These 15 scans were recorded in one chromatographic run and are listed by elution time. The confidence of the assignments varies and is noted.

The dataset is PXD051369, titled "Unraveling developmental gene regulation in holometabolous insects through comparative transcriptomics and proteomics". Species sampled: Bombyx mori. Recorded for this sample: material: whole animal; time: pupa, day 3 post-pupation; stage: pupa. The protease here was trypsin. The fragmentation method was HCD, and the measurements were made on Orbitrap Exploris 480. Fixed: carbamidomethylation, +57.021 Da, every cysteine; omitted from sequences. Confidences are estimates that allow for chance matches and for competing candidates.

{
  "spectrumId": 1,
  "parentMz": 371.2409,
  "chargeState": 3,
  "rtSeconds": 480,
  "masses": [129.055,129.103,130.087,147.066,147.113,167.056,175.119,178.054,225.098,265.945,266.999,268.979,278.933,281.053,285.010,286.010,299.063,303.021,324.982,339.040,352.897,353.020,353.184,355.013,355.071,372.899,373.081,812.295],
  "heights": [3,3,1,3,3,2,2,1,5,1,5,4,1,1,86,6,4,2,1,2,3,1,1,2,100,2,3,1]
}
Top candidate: unknown
Measured neutral mass: 1110.701 Da

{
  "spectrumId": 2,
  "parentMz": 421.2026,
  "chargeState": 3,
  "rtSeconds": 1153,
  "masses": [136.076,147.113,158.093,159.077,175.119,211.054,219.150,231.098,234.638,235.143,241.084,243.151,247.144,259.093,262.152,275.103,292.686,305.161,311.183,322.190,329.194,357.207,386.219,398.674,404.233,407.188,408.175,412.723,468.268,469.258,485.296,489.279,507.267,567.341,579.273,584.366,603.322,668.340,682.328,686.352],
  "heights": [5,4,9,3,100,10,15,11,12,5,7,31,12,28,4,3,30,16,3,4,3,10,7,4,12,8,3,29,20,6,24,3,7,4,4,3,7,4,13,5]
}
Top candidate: unknown
Measured neutral mass: 1260.586 Da

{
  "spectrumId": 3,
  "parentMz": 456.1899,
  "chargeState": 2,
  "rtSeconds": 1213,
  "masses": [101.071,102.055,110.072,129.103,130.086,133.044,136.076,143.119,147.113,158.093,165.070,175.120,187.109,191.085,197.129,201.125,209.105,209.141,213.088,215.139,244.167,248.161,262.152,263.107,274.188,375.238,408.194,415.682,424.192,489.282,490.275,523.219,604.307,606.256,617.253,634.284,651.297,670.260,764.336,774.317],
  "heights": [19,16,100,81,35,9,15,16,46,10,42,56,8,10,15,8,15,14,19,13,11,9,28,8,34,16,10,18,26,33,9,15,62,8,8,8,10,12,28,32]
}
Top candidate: no reliable match
Measured neutral mass: 910.365 Da

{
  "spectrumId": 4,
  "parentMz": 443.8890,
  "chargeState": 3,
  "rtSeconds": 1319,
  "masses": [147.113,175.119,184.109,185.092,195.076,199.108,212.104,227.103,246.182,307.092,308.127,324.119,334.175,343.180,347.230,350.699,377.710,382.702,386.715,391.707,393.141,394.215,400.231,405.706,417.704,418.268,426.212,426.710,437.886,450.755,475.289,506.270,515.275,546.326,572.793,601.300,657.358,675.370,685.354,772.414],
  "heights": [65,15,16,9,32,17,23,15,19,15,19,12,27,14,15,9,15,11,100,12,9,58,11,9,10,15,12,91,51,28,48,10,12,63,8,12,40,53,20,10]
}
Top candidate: QGDEISGSRPQR - 99%
Elemental formula: C52H88N20O21 | Intensity explained: 21% | Protein: peptidylprolyl isomerase (101736506, A0A8R2AJI8) | Position in protein: 68-79 | Measured neutral mass: 1328.645 Da | Residues whose order the peaks leave open: G7-R9, P10-Q11
Fragment matches: y1 175.119, y3 400.231, y6^2 350.699, y7^2 394.215, y8^2 450.755, y9^2 515.275, y10^2 572.793, y11^2 601.300, y9-H2O^2 506.270, parent-H2O^3 437.886
Likely co-fragmented peptide: NPEAGATVK (2+, m/z 443.74): y1 147.113, b2 212.104, y2 246.182, y3 347.230, y4 418.268, y5 475.289, y6 546.326, y7 675.370

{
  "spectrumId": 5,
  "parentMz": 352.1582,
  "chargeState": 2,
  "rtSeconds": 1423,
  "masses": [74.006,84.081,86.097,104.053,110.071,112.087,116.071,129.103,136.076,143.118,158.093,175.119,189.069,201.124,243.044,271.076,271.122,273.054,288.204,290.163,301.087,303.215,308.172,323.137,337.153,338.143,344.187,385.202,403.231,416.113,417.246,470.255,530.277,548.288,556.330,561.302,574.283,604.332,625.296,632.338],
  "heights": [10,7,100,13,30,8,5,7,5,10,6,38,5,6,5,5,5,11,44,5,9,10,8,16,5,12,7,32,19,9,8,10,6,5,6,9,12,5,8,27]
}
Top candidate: no confident match
Measured neutral mass: 702.302 Da

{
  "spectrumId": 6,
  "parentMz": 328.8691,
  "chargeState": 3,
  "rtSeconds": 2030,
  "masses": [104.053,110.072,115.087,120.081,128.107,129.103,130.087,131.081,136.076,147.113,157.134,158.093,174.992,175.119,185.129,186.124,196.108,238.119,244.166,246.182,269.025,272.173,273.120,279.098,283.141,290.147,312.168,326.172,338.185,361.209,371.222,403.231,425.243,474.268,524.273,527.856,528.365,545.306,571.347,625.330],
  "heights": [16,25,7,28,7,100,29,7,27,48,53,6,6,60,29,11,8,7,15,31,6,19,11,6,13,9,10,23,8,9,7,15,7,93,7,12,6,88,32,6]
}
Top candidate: INGKPLDVK with an M+1 precursor - 85%
Elemental formula: C44H78N12O13 | Intensity explained: 27% | Measured neutral mass: 983.585 Da (M+1 peak) | Residues whose order the peaks leave open: I1-K4, P5-L6
Fragment matches: y1 147.113, y2 246.182, y3 361.209, y5 571.347, y1-H2O 129.103, y1-NH3 130.087

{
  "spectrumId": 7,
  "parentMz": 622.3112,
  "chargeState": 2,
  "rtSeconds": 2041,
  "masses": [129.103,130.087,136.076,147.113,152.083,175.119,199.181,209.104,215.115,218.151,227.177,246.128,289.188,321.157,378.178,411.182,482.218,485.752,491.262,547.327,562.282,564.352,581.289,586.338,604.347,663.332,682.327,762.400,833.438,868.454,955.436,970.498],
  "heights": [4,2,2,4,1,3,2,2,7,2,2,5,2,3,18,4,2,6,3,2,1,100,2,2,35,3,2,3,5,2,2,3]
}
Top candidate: [Gln->pyro-Glu]-QLADACERVAK - 65%
Measured neutral mass: 1242.608 Da
Fragment matches: y1 147.113, y2 218.151, y6 762.400, y7 833.438, b4 411.182, b5 482.218, y1-H2O 129.103, y1-NH3 130.087

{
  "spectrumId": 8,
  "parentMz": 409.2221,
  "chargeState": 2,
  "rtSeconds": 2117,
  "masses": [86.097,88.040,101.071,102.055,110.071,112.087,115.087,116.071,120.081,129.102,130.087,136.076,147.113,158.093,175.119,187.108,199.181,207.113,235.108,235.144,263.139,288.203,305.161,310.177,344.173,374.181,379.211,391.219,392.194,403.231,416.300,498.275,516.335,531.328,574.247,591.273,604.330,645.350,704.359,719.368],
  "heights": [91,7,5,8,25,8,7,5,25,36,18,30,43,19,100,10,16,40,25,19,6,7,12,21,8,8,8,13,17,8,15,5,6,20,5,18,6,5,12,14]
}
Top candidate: unknown
Measured neutral mass: 816.430 Da

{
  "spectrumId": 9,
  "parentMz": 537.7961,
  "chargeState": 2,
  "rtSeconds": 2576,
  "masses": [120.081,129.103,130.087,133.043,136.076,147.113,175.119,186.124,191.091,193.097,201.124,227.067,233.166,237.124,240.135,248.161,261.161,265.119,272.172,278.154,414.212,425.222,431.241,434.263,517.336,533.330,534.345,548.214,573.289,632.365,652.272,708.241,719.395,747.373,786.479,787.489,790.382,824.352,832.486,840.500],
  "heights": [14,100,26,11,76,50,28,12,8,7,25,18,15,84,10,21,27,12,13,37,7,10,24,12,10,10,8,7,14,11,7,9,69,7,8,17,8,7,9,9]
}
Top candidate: unidentified
Measured neutral mass: 1073.578 Da

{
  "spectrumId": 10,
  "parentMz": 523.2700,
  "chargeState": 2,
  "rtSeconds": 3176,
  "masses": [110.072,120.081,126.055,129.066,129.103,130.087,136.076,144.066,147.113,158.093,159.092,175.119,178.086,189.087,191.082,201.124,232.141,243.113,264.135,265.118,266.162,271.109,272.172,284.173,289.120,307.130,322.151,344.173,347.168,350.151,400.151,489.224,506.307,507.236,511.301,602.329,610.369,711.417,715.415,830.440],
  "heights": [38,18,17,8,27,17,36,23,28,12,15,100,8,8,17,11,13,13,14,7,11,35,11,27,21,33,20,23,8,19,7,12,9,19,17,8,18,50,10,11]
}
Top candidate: unidentified
Measured neutral mass: 1044.525 Da

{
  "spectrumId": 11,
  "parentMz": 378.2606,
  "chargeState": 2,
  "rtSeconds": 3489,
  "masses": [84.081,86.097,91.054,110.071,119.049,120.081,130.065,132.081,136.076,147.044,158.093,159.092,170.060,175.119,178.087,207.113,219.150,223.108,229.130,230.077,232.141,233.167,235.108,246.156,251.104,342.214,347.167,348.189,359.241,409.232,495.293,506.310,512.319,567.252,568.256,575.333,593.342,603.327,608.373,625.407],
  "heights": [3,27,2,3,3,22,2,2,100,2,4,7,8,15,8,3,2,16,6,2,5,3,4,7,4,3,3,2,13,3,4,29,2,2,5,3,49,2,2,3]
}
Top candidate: no reliable match
Measured neutral mass: 754.507 Da

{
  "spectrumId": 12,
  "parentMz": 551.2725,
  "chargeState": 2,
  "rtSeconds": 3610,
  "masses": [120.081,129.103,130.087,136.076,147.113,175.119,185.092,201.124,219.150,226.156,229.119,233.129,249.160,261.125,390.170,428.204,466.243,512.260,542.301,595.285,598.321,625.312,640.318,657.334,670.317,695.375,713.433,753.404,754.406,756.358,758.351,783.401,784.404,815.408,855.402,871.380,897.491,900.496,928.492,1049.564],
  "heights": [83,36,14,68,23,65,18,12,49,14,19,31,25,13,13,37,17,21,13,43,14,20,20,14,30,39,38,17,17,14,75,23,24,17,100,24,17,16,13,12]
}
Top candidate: VFPYEYQR - 90%
Elemental formula: C53H72N12O14 | Intensity explained: 51% | Measured neutral mass: 1100.530 Da | Residues whose order the peaks leave open: V1-F2, Y6-Q7
Fragment matches: y1 175.119, y3 466.243, y4 595.285, y5 758.351, y6 855.402, y6^2 428.204, a2 219.150, int. PY-CO 233.129, int. PY 261.125, int. PYE 390.170, imm. F 120.081, imm. Y 136.076
Likely co-fragmented peptide: RPDTAELLLQHAER (3+, m/z 550.30): y4 512.260, y5 640.318, b6 670.317, y6 753.404, b7 783.401

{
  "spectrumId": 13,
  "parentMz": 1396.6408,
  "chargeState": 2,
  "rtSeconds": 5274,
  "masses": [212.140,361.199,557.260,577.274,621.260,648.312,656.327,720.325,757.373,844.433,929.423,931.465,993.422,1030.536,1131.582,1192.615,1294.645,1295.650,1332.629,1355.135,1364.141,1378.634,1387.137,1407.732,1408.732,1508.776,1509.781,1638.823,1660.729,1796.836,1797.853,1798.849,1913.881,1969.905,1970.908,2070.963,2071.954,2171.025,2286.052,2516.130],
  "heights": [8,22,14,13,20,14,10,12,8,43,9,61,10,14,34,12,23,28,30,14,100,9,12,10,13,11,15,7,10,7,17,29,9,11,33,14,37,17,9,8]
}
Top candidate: no reliable match
Measured neutral mass: 2791.267 Da
Some peaks fit a peptide that may have been co-isolated: KM[Oxidation]ETDVTGDCETLYTVSPVASEWR (2+, m/z 1395.64): y2 361.199, y4 577.274, b5 621.260, y5 648.312, b6 720.325, y7 844.433, y8 931.465, b9 993.422, y9 1030.536, y10 1131.582, y11 1294.645, y12 1407.732, y13 1508.776, y15 1797.853, y17 1969.905

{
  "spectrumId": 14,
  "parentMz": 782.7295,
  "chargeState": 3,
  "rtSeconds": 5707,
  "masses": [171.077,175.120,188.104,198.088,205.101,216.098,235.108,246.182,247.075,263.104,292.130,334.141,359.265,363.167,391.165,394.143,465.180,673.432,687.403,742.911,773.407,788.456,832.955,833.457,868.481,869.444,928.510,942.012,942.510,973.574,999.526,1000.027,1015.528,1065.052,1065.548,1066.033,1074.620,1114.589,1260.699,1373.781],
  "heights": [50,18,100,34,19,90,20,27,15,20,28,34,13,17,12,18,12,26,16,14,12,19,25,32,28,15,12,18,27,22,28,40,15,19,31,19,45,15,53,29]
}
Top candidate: none found
Measured neutral mass: 2345.167 Da

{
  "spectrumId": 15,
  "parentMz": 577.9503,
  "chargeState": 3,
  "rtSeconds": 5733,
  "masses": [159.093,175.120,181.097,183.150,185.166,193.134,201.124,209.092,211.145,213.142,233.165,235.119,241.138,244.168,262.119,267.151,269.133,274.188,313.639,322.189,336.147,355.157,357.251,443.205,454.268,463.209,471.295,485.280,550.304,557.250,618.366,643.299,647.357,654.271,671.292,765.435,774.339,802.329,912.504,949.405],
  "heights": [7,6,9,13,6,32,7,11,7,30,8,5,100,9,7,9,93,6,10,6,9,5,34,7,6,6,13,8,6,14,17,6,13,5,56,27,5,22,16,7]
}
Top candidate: EPPHNNMFFFNPIK - 90%
Elemental formula: C82H114N20O20S | Intensity explained: 37% | Protein: SUMO-1 activating enzyme (733026, Q1HPK7) | Position in protein: 316-329 | Measured neutral mass: 1730.829 Da | Residues whose order the peaks leave open: E1-M7, P12-K14
Fragment matches: y3 357.251, y4 471.295, y5 618.366, y6 765.435, y7 912.504, y4-NH3 454.268, b2-H2O 209.092, b4-H2O 443.205, b5-H2O 557.250, b6-H2O 671.292, b6-H2O^2 336.147, b7-H2O 802.329, b8-H2O 949.405, int. PHNN 463.209